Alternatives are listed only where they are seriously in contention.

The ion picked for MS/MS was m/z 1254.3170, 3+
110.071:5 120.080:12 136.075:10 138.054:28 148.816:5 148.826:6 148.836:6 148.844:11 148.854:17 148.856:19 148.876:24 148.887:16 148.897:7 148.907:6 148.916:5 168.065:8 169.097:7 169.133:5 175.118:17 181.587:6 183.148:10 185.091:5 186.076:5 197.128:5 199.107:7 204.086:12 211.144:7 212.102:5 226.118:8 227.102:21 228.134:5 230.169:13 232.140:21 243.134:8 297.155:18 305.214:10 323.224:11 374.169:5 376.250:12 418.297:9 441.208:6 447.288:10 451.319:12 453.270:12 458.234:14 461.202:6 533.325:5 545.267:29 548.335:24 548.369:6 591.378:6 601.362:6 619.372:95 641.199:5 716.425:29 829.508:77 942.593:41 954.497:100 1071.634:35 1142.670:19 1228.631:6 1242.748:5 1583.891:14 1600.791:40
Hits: {"(tmtpro)-AATAPLLEAVDNLSAFASNPEFSSVPAQISPEGR": "probable, 90%"}
Monoisotopic mass: 3759.9280 Da
Matched intensity: 73%
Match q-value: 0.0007
Source protein: Talin-1 (Tln1, P26039)
Protein's organism: Mus musculus
Precursor neutral mass: 3759.929 Da
Peak annotations: immonium F = 120.08 | int. AP = 169.10 | int. VP-CO = 169.13 | y1 = 175.12 | int. PL-CO = 183.15 | int. SP = 185.09 | int. VP = 197.13 | int. PE-CO = 199.11 | int. PL = 211.14 | int. NP = 212.10 | int. PE = 227.10 | int. NL = 228.13 | y2 = 232.14 | int. LE = 243.13 | int. PAQ = 297.16 | whole tag = 305.21 | int. PEF = 374.17 | b1 = 376.25 | y4-NH3 = 441.21 | b2 = 447.29 | int. PLLE = 453.27 | y4 = 458.23 | int. PEFS = 461.20 | y5 = 545.27 | b3 = 548.34 | a4 = 591.38 | b4-H2O = 601.36 | b4 = 619.37 | b5 = 716.43 | b6 = 829.51 | b7 = 942.59 | y9 = 954.50 | b8 = 1071.63 | b9 = 1142.67 | b13 = 1583.89 | y15 = 1600.79

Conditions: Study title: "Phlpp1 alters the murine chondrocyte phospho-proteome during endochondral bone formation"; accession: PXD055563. Source species: Mus musculus. Recorded for this sample: material: chondrocytes; extract: total protein (unenriched); fraction: 09. Peptides were generated by digestion with trypsin. Instrument of acquisition: Orbitrap Fusion Lumos.